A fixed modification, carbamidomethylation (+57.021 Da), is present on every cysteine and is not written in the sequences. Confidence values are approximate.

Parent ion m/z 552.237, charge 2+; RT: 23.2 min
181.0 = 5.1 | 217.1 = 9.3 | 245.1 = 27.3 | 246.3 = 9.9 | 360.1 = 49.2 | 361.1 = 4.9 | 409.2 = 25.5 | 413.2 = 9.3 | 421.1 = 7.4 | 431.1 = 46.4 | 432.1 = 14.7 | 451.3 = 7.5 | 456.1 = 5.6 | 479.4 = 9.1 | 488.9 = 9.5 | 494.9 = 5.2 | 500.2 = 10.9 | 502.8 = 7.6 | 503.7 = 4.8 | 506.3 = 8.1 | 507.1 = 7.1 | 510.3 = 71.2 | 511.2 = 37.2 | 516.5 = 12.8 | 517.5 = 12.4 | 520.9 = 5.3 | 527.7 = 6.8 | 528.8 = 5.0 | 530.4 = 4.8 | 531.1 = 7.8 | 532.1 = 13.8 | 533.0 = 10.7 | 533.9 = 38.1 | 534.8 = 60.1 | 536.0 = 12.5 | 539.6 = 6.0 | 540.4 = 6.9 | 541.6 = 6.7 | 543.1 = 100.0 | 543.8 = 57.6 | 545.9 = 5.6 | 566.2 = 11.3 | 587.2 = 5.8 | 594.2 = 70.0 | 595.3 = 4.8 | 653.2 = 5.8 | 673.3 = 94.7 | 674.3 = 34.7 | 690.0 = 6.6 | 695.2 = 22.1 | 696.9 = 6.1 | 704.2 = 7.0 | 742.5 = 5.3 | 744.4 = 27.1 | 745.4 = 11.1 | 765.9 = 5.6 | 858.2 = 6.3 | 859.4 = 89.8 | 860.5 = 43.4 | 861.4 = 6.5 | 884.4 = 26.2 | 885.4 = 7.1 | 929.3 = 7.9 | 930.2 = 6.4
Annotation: 409.2 y3 +YAR; 510.3 y4 +T; 673.3 y5 +Y; 744.4 y6 +A; 859.4 y7 +D; 245.1 b2 +DE; 360.1 b3 +D; 431.1 b4 +A; 594.2 b5 +Y; 695.2 b6 +T; 858.2 b7 +Y; 929.3 b8 +A; 217.1 a2; 566.2 a5; 543.1 precursor-18^2; 361.1 b3+i; 432.1 b4+i; 595.3 b5+i; 674.3 y5+i; 745.4 y6+i; 860.5 y7+i
Peptide: DEDAYTYAR
How sure: 99%
Other contenders: none in contention
Mods: none
Monoisotopic mass: 1102.4567 Da
Measured neutral mass: 1102.459 Da
Order not fixed by the main ion series: D1-E2

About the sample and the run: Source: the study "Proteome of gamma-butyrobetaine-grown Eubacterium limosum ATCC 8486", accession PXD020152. Sample from Eubacterium limosum. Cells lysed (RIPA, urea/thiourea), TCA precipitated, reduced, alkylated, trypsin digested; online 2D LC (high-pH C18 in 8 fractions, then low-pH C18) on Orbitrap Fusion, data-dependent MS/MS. Conditions of this sample: strain: ATCC 8486; genome: CP019962.1; material: cells; treatment: gamma-butyrobetaine as growth substrate; dose: 50 mM; medium: defined anaerobic low salt medium. Protease for the digest: trypsin. Run on Orbitrap Fusion. The fragment scans are low resolution (about ±0.5 m/z).